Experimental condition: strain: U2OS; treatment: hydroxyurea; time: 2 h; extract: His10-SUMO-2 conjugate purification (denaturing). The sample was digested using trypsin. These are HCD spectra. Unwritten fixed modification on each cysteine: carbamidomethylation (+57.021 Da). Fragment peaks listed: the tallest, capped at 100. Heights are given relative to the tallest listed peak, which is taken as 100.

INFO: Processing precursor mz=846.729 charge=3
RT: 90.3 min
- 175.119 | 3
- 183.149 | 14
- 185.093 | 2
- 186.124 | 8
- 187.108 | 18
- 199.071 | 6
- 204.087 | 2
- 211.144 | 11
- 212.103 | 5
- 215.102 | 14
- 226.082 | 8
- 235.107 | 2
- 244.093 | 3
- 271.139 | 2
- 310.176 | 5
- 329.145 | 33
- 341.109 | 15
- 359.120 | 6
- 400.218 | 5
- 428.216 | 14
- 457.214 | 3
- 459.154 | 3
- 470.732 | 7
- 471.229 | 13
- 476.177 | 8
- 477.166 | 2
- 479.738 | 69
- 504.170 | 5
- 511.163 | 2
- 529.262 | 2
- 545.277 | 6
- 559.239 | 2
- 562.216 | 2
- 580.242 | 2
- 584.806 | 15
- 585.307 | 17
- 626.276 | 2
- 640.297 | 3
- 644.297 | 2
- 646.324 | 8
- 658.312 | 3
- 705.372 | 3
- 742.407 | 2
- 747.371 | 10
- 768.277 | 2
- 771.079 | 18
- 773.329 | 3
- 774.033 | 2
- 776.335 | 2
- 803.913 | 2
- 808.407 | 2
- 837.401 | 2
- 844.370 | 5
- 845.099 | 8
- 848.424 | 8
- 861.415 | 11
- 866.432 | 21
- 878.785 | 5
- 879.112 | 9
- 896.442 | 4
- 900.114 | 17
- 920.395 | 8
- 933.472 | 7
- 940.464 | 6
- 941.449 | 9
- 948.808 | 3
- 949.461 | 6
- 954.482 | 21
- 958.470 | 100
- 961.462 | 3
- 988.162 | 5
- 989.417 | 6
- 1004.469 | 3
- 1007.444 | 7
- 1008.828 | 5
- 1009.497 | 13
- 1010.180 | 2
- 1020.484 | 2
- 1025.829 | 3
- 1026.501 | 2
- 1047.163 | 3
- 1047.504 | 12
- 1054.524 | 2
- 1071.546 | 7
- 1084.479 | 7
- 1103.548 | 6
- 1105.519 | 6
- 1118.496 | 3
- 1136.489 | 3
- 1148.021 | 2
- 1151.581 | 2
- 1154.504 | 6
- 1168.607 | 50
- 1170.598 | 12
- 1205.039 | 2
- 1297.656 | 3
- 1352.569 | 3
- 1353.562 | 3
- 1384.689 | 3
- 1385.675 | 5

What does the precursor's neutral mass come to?
The neutral mass is 2537.165 Da, from (m/z − 1.00728) × 3.

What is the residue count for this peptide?
22 residues long.

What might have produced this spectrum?
DVNVTEDFSFSEPLPNTTNQQR (99%)

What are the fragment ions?
175.119 is y1, 183.149 is int PL-CO, 187.108 is a2, 211.144 is int PL, 212.103 is int PN, 215.102 is b2, 235.107 is int FS, 329.145 is b3, 400.218 is a4, 428.216 is b4, 470.732 is y8-H2O++, 471.229 is y8-NH3++, 479.738 is y8++, 529.262 is b5, 545.277 is y4, 584.806 is y10++, 585.307 is y10++ isotope, 640.297 is b6-H2O, 646.324 is y5, 658.312 is b6, 747.371 is y6, 773.329 is b7, 861.415 is y7, 920.395 is b8, 940.464 is y8-H2O, 941.449 is y8-NH3, 958.470 is y8, 989.417 is b9-H2O, 1007.444 is b9, 1054.524 is y9-NH3, 1071.546 is y9, 1105.519 is y19++, 1136.489 is b10-H2O, 1151.581 is y10-NH3, 1154.504 is b10, 1168.607 is y10, 1297.656 is y11, 1352.569 is b12-H2O, 1353.562 is b12-NH3, 1384.689 is y12

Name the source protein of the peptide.
RecQ-like DNA helicase BLM (BLM, P54132), residues 64 to 85.

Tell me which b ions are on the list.
b2, b3, b4, b5, b6, b7, b8, b9 and b10.

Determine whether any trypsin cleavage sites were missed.
No missed sites.